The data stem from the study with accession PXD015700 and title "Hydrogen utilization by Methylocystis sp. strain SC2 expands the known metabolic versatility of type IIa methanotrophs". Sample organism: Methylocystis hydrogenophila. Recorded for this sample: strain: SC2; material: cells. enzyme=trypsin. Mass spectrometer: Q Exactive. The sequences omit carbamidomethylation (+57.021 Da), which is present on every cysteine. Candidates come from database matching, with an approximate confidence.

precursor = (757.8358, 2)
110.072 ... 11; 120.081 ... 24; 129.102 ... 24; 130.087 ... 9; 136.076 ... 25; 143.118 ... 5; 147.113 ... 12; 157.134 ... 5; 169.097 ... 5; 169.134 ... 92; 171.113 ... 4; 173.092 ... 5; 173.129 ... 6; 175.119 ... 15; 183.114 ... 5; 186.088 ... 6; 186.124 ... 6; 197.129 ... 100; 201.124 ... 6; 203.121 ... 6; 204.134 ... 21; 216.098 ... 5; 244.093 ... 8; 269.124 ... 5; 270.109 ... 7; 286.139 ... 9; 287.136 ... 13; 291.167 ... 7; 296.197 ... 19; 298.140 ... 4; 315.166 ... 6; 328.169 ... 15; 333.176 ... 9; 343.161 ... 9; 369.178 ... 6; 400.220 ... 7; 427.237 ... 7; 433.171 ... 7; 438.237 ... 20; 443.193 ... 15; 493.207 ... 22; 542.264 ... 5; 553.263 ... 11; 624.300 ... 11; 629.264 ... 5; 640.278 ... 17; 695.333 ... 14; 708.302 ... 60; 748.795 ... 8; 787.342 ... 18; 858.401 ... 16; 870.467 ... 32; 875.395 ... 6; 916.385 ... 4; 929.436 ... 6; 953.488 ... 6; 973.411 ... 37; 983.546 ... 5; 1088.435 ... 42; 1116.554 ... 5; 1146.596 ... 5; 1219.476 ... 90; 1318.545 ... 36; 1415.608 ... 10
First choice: VPVMDGEFFCEGK [0.99]
Formula: C67H99N15O21S2; Calculated monoisotopic mass: 1513.6581 Da; Intensity explained: 68%; Bonds covered: 12 of 12; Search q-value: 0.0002
Fragment ions: imm(F) = 120.081 | y1-H2O = 129.102 | y1-NH3 = 130.087 | y1 = 147.113 | a2 = 169.134 | y2-H2O = 186.124 | b2 = 197.129 | y2 = 204.134 | b3 = 296.197 | y3-H2O = 315.166 | internal PVM = 328.169 | y3 = 333.176 | b4 = 427.237 | internal PVMD = 443.193 | y4 = 493.207 | b5 = 542.264 | internal PVMDGE = 629.264 | y5 = 640.278 | y12 2+ = 708.302 | y6 = 787.342 | b8 = 875.395 | y7 = 916.385 | y8 = 973.411 | y9 = 1088.435 | y10 = 1219.476 | y11 = 1318.545 | y12 = 1415.608